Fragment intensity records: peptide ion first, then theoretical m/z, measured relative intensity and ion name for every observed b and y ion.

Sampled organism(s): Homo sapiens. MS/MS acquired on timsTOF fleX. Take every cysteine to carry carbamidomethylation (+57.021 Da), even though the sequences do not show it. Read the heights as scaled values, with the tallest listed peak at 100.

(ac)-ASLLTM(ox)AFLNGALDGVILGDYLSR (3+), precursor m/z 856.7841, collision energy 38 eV
262.151 18 y2
375.235 4 y3
412.219 10 y7^2
468.761 12 y8^2
518.295 9 y9^2
528.303 8 b5
538.298 9 y4
653.325 16 y5
660.862 17 y12^2
675.338 15 b6
710.347 100 y6
746.375 30 b7
823.431 32 y7
838.454 10 y16^2
893.444 5 b8
936.515 39 y8
1006.528 6 b9
1035.583 9 y9
1071.549 7 y20^2
1092.605 10 y10
1120.571 7 b10
1177.592 13 b11
1207.632 12 y11
1248.629 5 b12
1320.716 6 y12
1632.830 5 b16

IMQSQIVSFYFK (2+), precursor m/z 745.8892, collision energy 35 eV
245.132 29 b2
294.181 77 y2
373.190 66 b3
457.245 30 y3
460.222 28 b4
588.281 61 b5
604.313 68 y4
691.345 100 y5
701.365 58 b6
790.413 69 y6
800.433 31 b7
887.466 17 b8
903.497 71 y7
1031.556 41 y8
1034.534 15 b9
1118.588 31 y9
1246.647 21 y10
1344.666 24 b11
1377.687 18 y11

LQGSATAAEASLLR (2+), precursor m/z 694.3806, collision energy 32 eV
242.150 13 b2
457.241 60 b5
488.319 89 y4
559.356 90 y5
629.325 52 b7
688.399 51 y6
700.362 64 b8
759.436 54 y7
830.473 79 y8
900.442 66 b10
931.521 13 y9
1002.558 80 y10
1146.611 100 y12

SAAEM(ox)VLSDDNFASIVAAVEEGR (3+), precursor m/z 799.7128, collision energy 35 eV
361.183 31 y3
490.226 34 y4
506.192 10 b5
589.294 30 y5
605.260 19 b6
660.331 100 y6
718.344 28 b7
731.368 82 y7
805.376 25 b8
830.437 79 y8
896.939 18 y17^2
920.403 5 b9
943.521 14 y9
946.473 22 y18^2
1030.553 23 y10
1035.430 22 b10
1101.590 49 y11
1149.473 23 b11
1367.578 12 b13

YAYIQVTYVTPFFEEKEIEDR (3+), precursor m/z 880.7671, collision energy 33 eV
398.171 74 b3
511.255 100 b4
639.314 57 b5
719.846 55 y11^2
738.382 51 b6
770.370 95 y12^2
819.904 68 y13^2
839.430 66 b7
901.436 59 y14^2
951.960 75 y15^2
1001.494 63 y16^2
1002.493 100 b8
1065.523 86 y17^2
1122.065 71 y18^2
1203.597 42 y19^2
1239.115 63 y20^2